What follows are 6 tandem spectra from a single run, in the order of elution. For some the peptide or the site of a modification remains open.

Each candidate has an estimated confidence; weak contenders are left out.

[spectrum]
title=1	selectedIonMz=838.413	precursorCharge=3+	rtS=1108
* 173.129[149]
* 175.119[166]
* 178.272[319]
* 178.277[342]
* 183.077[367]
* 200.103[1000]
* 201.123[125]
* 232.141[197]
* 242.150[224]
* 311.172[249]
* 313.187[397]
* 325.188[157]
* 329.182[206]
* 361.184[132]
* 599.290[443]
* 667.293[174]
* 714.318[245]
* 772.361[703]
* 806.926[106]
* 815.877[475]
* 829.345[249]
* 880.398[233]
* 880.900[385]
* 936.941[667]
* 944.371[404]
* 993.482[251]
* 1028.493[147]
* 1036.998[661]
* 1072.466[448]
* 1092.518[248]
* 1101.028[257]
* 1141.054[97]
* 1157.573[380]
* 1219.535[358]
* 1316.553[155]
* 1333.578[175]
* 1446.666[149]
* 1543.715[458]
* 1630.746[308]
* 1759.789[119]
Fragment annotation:
175.119  y1+
232.141  y2+
361.184  y3+
599.290  y5+
714.318  y6+
829.345  y7+
944.371  y8+
1072.466  y9+
1219.535  y10+
1333.578  y11+
667.293  y11++
1446.666  y12+
1543.715  y13+
772.361  y13++
1630.746  y14+
815.877  y14++
1759.789  y15+
880.398  y15++
936.941  y16++
993.482  y17++
1036.998  y18++
1101.028  y19++
1157.573  y20++
200.103  b2+
313.187  b3+
1316.553  y11-NH3+
1028.493  y18-NH3++
1092.518  y19-NH3++
183.077  b2-NH3+
173.129  int(SI-CO)
201.123  int(SI)
242.150  int(QL)
311.172  int(LQS-H2O)
325.188  int(PLN)
329.182  int(LQS)
880.900  y15++ iso1
Candidate: AQLQSIIESPLNFKDDDTHEGR, probability 99%
PTMs: none
Molecular formula: C107H169N31O39
Share of listed intensity explained: 93%
Protein match: DNA replication regulator SLD3 (SLD3, P53135)
Residues: 614-635
Stretches of unproven order: A1-Q2, T18-H19

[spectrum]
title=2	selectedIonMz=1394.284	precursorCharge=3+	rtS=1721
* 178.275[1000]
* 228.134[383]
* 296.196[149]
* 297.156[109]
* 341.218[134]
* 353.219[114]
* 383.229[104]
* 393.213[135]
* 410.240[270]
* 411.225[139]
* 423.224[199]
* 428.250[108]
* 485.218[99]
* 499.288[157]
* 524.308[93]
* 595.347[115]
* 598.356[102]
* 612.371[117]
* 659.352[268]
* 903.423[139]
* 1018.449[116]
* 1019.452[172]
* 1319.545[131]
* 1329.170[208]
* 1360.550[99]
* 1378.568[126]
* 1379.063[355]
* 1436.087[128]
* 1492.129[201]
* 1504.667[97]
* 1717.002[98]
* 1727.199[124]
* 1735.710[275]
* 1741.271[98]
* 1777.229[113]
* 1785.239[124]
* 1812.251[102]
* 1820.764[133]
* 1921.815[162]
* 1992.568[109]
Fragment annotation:
423.224  y3+
659.352  y5+
903.423  y7+
1018.449  y8+
1319.545  y11+
1378.568  y25++
1492.129  y27++
1735.710  y32++
1785.239  y33++
1820.764  y34++
228.134  b2+
341.218  b3+
428.250  b4+
612.371  b6+
1727.199  y32-NH3++
1812.251  y34-NH3++
410.240  b4-H2O+
411.225  b4-NH3+
524.308  b5-NH3+
595.347  b6-NH3+
1379.063  y25++ iso1
Candidate: LNLSLAVGEDADINPEEHSNSGAGVENEGEDDEDHVFEK, probability 90%
PTMs: none
Molecular formula: C173H262N48O73
Share of listed intensity explained: 53%
Protein match: DNA replication licensing factor MCM3 (MCM3, P24279)
Residues: 586-624
Stretches of unproven order: L1-N2, G8-D12, I13-N14, P15-E28, G29-D31, E33-D34, H35-V36, F37-K39

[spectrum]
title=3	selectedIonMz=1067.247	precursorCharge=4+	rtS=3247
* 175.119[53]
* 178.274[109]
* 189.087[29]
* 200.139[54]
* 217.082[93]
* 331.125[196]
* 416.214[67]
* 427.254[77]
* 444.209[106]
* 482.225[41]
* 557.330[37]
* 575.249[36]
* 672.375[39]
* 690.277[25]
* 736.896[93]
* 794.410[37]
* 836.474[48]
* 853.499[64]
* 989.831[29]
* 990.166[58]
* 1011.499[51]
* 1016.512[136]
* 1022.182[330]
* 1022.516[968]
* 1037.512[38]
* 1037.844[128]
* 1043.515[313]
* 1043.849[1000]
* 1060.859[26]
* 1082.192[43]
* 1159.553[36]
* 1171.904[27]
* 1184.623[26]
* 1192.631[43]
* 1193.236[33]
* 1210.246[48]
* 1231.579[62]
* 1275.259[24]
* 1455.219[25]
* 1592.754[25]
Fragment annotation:
175.119  y1+
853.499  y7+
427.254  y7++
557.330  y9++
672.375  y11++
736.896  y12++
794.410  y13++
1022.516  y17++
1192.631  y20++
217.082  b2+
331.125  b3+
444.209  b4+
575.249  b5+
690.277  b6+
836.474  y7-NH3+
189.087  a2+
416.214  a4+
Candidate: SENLMDTTM[Oxidation]DPPSSMNDALREVVEDETELFPPNLTRR, probability 45%; SENLMDTTMDPPSSM[Oxidation]NDALREVVEDETELFPPNLTRR, probability 45%
These differ only in where the modification sits.
Protein match: DNA replication licensing factor MCM7 (MCM7, P38132)
Residues: 163-199

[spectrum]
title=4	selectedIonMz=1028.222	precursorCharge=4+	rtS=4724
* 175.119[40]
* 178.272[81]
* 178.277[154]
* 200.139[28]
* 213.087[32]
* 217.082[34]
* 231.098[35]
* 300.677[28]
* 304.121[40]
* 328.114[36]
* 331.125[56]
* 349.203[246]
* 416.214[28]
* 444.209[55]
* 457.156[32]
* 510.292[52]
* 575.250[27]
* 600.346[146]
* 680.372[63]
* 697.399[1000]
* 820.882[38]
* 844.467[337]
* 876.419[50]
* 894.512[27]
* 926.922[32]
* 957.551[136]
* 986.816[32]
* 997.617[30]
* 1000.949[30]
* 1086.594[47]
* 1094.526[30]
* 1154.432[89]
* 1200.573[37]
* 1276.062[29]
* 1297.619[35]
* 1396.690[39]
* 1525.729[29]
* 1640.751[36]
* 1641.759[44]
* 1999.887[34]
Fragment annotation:
175.119  y1+
600.346  y5+
300.677  y5++
697.399  y6+
349.203  y6++
844.467  y7+
957.551  y8+
1086.594  y9+
217.082  b2+
331.125  b3+
444.209  b4+
575.250  b5+
1154.432  b10+
680.372  y6-NH3+
416.214  a4+
213.087  int(DP)
231.098  int(ET)
Candidate: SENLMDTTM[Oxidation]DPPSSMNDALREVVEDETELFPPNLTR, probability 80%; SENLM[Oxidation]DTTMDPPSSMNDALREVVEDETELFPPNLTR, probability 5%
These differ only in where the modification sits.
Protein match: DNA replication licensing factor MCM7 (MCM7, P38132)
Residues: 163-198

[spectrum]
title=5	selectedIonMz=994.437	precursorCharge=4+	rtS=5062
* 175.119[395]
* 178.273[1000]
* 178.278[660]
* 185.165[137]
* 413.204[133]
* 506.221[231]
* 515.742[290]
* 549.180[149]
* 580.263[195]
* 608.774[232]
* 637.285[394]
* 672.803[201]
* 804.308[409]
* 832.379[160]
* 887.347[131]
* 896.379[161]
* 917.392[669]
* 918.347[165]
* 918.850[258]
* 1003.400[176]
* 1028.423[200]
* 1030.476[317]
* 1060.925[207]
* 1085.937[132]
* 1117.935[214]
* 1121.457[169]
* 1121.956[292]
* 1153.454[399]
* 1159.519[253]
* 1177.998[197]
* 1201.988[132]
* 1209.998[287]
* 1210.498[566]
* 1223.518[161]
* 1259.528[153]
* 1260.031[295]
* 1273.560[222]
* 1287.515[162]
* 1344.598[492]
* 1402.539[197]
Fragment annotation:
175.119  y1+
506.221  y4+
896.379  y7+
1287.515  y10+
1402.539  y11+
918.347  y14++
1003.400  y16++
1117.935  y18++
1153.454  y19++
1209.998  y20++
1259.528  y21++
413.204  b4+
804.308  b7+
917.392  b8+
1030.476  b9+
1159.519  b10+
1273.560  b12+
1344.598  b13+
832.379  y7-CH4SO+
1223.518  y10-CH4SO+
1085.937  y18-CH4SO++
1121.457  y19-CH4SO++
1177.998  y20-CH4SO++
549.180  int(C[Carbamidomethyl]C[Carbamidomethyl]ID)
918.850  y14++ iso1
1121.956  y19-CH4SO++ iso1
1210.498  y20++ iso1
1260.031  y21++ iso1
Candidate: DPVTDEM[Oxidation]ILEGGALVLADNGIC[Carbamidomethyl]C[Carbamidomethyl]IDEFDKM[Oxidation]DESDR, probability 60%; PDVTDEM[Oxidation]ILEGGALVLADNGIC[Carbamidomethyl]C[Carbamidomethyl]IDEFDKM[Oxidation]DESDR, probability 35%
Two adjacent residues could be the other way round.

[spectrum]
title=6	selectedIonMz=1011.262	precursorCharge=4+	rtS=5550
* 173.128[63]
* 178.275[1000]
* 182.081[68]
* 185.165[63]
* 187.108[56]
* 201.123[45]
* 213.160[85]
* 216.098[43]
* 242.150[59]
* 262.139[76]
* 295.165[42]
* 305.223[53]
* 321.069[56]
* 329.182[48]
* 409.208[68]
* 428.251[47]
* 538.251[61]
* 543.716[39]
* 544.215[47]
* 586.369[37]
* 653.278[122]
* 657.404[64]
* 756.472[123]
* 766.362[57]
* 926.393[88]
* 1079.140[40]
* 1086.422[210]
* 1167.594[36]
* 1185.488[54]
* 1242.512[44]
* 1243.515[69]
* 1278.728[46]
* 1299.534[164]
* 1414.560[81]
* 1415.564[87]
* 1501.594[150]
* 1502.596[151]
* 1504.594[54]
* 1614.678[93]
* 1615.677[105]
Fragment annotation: none made
Candidate: unidentified

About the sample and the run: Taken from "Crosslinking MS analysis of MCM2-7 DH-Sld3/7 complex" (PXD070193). Sample species: Saccharomyces cerevisiae. Digestion: trypsin. Instrument | Orbitrap Fusion Lumos.